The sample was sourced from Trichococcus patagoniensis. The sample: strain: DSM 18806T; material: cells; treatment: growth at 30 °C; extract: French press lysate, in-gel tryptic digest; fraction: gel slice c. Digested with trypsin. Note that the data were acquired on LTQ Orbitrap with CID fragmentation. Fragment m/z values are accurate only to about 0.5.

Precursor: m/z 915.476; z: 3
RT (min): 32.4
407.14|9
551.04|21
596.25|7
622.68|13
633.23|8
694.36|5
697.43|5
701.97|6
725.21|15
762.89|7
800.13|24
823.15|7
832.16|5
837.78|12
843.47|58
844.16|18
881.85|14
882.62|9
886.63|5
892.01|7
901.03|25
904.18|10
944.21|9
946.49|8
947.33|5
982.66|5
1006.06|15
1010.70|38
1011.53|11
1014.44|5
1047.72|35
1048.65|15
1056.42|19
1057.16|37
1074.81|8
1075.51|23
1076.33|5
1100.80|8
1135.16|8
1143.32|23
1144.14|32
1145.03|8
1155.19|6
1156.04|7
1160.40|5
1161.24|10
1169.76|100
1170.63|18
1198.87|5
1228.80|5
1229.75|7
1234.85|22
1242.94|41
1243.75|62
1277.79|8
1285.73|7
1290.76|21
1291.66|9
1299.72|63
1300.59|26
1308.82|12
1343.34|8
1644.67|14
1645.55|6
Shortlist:
- SENQHEKEYVVSVDRPITPEFLK | confident
PTMs: none
Explained intensity: 55%
Annotation: 1169.76 [b20^2] | 1299.72 [b22^2] | 843.47 [y21^3] | 1242.94 [b21^2] | 1010.70 [y17^2] | 1047.72 [b18-H2O^2] | 901.03 [b15^2] | 1075.51 [y18^2] | 1290.76 [b22-H2O^2] | 551.04 [y9^2] | 1056.42 [b18^2] | 725.21 [b6] | 1006.06 [b17^2] | 881.85 [y15^2] | 1644.67 [b14] | 622.68 [b10^2] | 407.14 [y3] | 1100.80 [y9] | 946.49 [y16^2] | 633.23 [y5] | 596.25 [b5] | 762.89 [y19^3] | 892.01 [b15-H2O^2] | 1645.55 [b14 13C] | 982.66 [b8] | 886.63 [y22^3]